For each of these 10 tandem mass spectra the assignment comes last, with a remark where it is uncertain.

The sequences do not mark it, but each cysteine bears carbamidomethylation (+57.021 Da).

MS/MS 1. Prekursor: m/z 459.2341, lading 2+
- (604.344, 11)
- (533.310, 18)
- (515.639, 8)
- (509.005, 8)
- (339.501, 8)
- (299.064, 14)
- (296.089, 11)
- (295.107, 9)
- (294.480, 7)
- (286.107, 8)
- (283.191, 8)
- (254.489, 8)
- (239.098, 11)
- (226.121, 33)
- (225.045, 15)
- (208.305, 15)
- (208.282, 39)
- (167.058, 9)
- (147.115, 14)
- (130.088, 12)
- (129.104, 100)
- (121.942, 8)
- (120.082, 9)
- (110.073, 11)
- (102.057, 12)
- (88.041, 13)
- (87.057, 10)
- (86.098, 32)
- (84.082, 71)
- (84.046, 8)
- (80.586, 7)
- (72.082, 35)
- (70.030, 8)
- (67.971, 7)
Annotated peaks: -
Peptide matches: no peptide assigned

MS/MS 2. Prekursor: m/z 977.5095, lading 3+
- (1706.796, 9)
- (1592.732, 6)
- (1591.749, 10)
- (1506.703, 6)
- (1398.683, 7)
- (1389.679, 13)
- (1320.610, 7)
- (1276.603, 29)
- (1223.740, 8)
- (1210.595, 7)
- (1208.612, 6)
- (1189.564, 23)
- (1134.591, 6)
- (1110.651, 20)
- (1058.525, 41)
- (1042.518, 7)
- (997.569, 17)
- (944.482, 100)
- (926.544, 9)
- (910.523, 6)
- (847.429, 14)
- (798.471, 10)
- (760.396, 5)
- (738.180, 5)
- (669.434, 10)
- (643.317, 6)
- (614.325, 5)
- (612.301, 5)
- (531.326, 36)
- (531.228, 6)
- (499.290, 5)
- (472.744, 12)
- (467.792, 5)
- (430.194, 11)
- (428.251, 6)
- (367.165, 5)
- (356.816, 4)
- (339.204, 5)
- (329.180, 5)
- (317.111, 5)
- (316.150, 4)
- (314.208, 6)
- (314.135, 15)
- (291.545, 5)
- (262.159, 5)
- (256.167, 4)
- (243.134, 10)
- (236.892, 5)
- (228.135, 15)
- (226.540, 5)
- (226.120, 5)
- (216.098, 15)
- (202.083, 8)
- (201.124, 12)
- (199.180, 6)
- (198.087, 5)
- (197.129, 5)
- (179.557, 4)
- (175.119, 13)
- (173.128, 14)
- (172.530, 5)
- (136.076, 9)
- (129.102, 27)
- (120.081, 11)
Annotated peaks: -
Peptide matches: unassigned

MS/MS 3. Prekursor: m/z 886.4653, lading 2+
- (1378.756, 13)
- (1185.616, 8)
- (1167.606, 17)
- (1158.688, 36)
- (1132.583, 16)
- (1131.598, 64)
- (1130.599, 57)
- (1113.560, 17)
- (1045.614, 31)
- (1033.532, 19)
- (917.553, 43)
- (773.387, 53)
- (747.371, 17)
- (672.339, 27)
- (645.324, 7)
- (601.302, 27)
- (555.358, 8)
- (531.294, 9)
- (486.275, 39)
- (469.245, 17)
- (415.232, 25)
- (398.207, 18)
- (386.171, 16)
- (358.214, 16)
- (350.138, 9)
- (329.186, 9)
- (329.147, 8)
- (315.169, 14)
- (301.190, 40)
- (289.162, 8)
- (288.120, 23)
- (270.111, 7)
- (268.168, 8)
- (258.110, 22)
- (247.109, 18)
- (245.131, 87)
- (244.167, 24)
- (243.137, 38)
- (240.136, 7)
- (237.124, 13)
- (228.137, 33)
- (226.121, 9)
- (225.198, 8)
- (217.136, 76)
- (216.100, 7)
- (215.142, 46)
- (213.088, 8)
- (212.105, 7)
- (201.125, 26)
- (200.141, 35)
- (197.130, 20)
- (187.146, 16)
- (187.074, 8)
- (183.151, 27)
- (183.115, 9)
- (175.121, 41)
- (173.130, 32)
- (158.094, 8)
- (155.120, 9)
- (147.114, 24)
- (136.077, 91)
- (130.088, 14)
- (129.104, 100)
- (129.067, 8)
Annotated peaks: -
Peptide matches: unassigned

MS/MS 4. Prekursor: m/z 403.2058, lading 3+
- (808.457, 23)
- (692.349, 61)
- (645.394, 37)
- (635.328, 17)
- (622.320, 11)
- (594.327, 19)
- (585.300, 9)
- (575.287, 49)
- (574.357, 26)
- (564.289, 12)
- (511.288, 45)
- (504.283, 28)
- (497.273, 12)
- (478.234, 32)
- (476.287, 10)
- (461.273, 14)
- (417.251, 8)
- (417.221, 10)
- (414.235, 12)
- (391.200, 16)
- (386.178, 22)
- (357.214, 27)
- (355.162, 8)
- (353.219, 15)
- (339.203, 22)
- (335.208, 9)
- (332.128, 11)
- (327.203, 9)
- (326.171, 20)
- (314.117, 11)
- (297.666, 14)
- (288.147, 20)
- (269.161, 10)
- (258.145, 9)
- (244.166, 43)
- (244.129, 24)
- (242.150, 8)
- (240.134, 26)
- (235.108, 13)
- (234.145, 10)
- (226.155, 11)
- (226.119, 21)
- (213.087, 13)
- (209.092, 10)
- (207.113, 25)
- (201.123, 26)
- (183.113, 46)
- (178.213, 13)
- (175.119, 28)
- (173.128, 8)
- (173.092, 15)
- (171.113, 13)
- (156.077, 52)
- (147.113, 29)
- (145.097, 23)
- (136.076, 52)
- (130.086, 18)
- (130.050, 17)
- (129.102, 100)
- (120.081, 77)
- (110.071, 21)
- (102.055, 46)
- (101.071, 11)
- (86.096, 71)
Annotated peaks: 147.113 is y1 +K, 244.166 is y2 +P, 391.200 is y3 +M(ox), 478.234 is y4 +S, 575.287 is y5 +P, 288.147 is y5²⁺, 244.129 is b2 +DK, 357.214 is b3 +I, 504.283 is b4 +F, 129.102 is y1-H2O, 130.086 is y1-NH3, 226.155 is y2-H2O, 327.203 is y3-CH4SO, 414.235 is y4-CH4SO, 511.288 is y5-CH4SO, 226.119 is b2-H2O, 339.203 is b3-H2O, 476.287 is a4, 314.117 is int. PSM(ox)-H2O, 332.128 is int. PSM(ox), 86.096 is imm. L/I, 102.055 is imm. E, 120.081 is imm. F
Peptide matches:
#1 DKIFEPSM(ox)PK [99%]

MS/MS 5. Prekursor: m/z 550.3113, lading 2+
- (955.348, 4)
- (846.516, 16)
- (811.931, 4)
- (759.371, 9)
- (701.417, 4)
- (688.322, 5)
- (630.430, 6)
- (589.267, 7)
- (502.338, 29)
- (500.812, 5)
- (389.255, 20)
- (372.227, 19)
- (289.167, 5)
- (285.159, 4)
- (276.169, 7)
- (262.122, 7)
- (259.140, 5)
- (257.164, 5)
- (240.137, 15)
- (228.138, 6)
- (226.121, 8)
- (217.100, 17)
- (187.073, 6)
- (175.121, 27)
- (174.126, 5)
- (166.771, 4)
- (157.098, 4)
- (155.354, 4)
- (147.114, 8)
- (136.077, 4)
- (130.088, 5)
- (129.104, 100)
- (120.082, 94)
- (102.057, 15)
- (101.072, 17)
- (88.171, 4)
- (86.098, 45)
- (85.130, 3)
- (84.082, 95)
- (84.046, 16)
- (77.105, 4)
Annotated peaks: 175.121 is y1 +R, 276.169 is y2 +T, 389.255 is y3 +I, 502.338 is y4 +I, 630.430 is y5 +K, 846.516 is y7 +SE, 259.140 is y2-NH3, 372.227 is y3-NH3, 84.046 is imm. E-H2O, 84.082 is imm. K-NH3, 86.098 is imm. L/I, 102.057 is imm. E
Peptide matches:
#1 (ac)-E(pyro)VSEKIITR via the M+1 peak [99%]

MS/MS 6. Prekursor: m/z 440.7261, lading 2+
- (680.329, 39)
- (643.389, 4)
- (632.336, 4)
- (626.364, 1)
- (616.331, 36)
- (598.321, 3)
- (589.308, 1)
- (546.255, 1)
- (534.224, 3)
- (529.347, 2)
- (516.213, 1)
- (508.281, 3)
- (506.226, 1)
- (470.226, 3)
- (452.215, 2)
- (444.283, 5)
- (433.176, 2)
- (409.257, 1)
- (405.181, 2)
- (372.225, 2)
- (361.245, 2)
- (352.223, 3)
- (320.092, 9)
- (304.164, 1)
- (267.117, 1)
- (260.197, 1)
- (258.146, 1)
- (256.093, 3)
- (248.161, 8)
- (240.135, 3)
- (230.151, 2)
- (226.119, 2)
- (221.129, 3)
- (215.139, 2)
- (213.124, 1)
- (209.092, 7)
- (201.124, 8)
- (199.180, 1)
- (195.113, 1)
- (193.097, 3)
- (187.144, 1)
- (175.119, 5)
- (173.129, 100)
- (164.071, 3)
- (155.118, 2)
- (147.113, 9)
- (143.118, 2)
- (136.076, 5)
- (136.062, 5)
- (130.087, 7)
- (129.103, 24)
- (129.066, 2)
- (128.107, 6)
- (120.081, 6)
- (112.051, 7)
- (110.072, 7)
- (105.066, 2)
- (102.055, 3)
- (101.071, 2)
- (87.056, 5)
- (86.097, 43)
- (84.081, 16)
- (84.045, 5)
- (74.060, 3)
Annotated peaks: 147.113 is y1 +K, 248.161 is y2 +T, 361.245 is y3 +L, 508.281 is y4 +M(ox), 680.329 is y6 +GD, 201.124 is b2 +SI, 258.146 is b3 +G, 129.103 is y1-H2O, 130.087 is y1-NH3, 444.283 is y4-CH4SO, 616.331 is y6-CH4SO, 240.135 is b3-H2O, 173.129 is a2, 230.151 is a3, 187.144 is int. LT-CO, 215.139 is int. LT, 320.092 is int. GDM(ox), 433.176 is int. IGDM(ox), 74.060 is imm. T, 84.081 is imm. K-NH3, 86.097 is imm. L/I
Peptide matches:
#1 SIGDM(ox)LTK [99%]

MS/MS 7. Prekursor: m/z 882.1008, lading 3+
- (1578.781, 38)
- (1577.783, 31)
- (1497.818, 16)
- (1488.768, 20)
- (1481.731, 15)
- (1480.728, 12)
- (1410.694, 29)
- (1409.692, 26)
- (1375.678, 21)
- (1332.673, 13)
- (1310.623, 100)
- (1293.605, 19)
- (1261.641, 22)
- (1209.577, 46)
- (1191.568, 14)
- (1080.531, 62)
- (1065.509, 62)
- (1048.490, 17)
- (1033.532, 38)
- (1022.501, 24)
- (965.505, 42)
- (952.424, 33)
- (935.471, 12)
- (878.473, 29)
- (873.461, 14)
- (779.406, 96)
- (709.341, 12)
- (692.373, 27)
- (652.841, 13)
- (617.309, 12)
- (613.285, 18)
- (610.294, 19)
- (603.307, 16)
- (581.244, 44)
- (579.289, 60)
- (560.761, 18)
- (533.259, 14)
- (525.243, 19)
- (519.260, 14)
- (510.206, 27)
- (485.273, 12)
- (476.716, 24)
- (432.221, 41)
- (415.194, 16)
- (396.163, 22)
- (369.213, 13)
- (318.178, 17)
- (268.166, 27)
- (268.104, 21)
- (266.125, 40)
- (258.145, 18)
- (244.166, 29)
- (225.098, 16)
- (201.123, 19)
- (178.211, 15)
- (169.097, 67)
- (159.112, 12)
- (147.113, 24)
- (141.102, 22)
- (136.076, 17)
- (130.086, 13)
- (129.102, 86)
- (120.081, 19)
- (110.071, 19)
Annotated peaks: -
Peptide matches: no peptide assigned

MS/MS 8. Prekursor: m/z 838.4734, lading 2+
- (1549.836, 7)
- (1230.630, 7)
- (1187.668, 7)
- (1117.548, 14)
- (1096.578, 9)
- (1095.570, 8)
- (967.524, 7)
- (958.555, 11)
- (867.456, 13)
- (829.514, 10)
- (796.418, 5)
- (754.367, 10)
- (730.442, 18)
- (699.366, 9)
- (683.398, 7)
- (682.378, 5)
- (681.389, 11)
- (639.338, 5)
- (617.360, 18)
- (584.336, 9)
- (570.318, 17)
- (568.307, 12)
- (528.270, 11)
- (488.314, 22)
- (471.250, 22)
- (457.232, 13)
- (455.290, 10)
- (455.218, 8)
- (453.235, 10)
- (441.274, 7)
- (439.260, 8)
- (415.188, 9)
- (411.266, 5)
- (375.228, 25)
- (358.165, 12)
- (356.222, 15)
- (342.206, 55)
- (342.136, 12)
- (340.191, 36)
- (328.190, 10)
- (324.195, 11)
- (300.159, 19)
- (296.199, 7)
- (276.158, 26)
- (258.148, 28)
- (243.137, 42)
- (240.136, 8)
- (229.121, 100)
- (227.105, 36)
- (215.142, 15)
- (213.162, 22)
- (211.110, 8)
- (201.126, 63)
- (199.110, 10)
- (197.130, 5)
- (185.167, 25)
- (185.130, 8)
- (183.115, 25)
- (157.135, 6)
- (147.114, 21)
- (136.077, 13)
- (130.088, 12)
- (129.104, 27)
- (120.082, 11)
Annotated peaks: -
Peptide matches: unknown

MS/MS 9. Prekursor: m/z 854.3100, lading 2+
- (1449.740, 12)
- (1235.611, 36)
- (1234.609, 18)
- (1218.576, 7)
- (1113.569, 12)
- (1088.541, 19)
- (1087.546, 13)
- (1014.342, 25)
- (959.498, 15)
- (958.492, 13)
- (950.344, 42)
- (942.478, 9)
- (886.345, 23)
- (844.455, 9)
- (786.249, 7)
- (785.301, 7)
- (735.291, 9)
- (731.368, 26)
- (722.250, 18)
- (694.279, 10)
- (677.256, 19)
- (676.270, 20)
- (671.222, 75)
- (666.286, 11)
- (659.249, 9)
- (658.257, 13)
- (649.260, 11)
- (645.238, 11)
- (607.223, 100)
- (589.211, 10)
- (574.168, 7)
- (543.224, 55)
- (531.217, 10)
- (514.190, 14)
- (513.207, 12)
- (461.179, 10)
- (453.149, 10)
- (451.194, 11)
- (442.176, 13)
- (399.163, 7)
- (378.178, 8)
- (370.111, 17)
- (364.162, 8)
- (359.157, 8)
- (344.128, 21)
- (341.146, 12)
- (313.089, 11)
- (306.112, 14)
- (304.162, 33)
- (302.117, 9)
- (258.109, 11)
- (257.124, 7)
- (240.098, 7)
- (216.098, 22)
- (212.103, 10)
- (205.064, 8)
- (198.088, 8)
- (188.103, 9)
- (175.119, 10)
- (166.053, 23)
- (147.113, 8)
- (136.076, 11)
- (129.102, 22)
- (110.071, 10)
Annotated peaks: 166.053 is y1 +M(ox), 313.089 is y2 +M(ox), 370.111 is y3 +G, 574.168 is y5 +GM(ox), 671.222 is y6 +P, 786.249 is y7 +D, 1014.342 is y9 +PM, 216.098 is b2 +NT, 531.217 is b7, 694.279 is b8 +Y, 306.112 is y3-CH4SO, 453.149 is y4-CH4SO, 607.223 is y6-CH4SO, 722.250 is y7-CH4SO, 950.344 is y9-CH4SO, 198.088 is b2-H2O, 399.163 is b5-H2O, 513.207 is b7-H2O, 514.190 is b7-NH3, 676.270 is b8-H2O, 677.256 is b8-NH3, 188.103 is a2, 666.286 is a8, 302.117 is int. PGM(ox), 344.128 is int. PMD, 645.238 is int. PMDPGM(ox), 136.076 is imm. Y
Peptide matches:
#1 NTSGGGGYPMDPGM(ox)GM(ox)M(ox) [99%]

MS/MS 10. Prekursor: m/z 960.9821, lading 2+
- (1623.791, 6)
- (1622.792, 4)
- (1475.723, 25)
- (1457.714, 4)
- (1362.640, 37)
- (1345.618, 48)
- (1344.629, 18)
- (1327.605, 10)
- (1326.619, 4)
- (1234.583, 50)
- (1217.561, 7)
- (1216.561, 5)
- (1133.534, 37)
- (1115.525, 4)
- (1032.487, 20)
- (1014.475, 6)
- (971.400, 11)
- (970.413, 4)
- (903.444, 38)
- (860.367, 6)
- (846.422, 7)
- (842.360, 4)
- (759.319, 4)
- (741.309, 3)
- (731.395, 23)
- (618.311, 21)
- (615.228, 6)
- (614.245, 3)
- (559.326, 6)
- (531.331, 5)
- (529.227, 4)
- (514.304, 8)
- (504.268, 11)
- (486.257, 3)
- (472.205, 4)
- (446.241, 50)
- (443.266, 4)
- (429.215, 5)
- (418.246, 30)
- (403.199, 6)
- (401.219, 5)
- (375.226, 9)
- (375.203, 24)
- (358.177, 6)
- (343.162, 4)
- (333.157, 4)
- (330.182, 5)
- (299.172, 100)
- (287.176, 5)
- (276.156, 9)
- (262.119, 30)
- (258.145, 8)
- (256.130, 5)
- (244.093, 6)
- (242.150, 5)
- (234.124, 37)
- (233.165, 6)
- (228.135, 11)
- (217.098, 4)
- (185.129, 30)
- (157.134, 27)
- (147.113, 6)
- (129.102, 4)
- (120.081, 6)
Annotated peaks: 147.113 is y1 +K, 276.156 is y2 +E, 375.226 is y3 +V, 504.268 is y4 +E, 618.311 is y5 +N, 731.395 is y6 +L, 846.422 is y7 +N(deam), 903.444 is y8 +G, 1032.487 is y9 +E, 1133.534 is y10 +T, 1234.583 is y11 +T, 1362.640 is y12 +Q, 1475.723 is y13 +I, 1622.792 is y14 +F, 185.129 is b2 +AI, 299.172 is b3 +N, 446.241 is b4 +F, 559.326 is b5 +I, 129.102 is y1-H2O, 258.145 is y2-H2O, 486.257 is y4-H2O, 1014.475 is y9-H2O, 1115.525 is y10-H2O, 1216.561 is y11-H2O, 1217.561 is y11-NH3, 1344.629 is y12-H2O, 1345.618 is y12-NH3, 1457.714 is y13-H2O, 429.215 is b4-NH3, 157.134 is a2, 418.246 is a4, 531.331 is a5, 228.135 is int. IN, 234.124 is int. NF-CO, 242.150 is int. IQ, 244.093 is int. NE, 262.119 is int. NF, 343.162 is int. N(deam)LN, 375.203 is int. INF, 472.205 is int. N(deam)LNE, 120.081 is imm. F, 1623.791 is y14 M+1
Peptide matches:
#1 AINFIQTTEGN(deam)LNEVEK [99%]

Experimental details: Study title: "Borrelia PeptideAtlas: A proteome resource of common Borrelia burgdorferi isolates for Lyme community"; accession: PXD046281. Source species: Borreliella burgdorferi. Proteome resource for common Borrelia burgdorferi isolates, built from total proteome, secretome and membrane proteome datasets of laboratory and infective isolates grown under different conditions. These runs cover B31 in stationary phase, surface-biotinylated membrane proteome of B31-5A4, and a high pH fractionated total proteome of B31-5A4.